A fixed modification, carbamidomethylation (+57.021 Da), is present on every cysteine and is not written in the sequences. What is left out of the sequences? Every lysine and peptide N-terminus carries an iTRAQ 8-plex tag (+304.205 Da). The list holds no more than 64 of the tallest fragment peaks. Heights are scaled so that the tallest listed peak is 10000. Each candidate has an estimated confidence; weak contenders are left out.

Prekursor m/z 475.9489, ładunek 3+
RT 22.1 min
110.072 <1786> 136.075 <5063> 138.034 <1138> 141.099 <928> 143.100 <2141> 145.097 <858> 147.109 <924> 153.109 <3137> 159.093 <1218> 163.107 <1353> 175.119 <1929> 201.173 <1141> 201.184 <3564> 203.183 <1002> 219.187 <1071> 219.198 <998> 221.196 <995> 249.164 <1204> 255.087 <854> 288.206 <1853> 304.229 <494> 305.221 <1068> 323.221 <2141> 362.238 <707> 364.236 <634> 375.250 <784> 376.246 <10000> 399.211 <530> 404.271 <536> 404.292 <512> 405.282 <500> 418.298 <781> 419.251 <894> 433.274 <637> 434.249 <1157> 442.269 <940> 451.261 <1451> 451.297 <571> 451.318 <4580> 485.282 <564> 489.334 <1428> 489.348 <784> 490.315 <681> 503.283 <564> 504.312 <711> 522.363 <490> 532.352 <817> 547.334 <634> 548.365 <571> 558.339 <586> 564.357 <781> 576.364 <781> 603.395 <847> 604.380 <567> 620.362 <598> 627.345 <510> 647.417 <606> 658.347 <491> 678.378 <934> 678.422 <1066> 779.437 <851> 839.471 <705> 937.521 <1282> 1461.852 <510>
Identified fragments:
| m/z | ion |
|---|---|
| 136.075 | imm. Y |
| 175.119 | y1 |
| 288.206 | y2 |
| 376.246 | b1 |
| 451.261 | y3 |
| 489.334 | b2 |
| 547.334 | y4-17 |
| 548.365 | a3 |
| 564.357 | y4 |
| 576.364 | b3 |
| 779.437 | y6 |
| 937.521 | y8 |
Candidate peptides: {"AISATNLYLR": "almost certain, 99%"}
Mods: only the fixed ones
Calculated monoisotopic mass: 1424.8294 Da
Intensity explained: 33%
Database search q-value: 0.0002
Organism: Arachis hypogaea
Neutral mass: 1424.825 Da

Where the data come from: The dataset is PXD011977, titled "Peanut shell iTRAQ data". Taxonomy: Arachis hypogaea. The sample: run type: fraction series; material: shell; extract: high-pH reversed-phase peptide fraction; itraq channels: mixed treatment conditions. Proteins were subjected to digestion with trypsin. The measurements were made on TripleTOF 5600.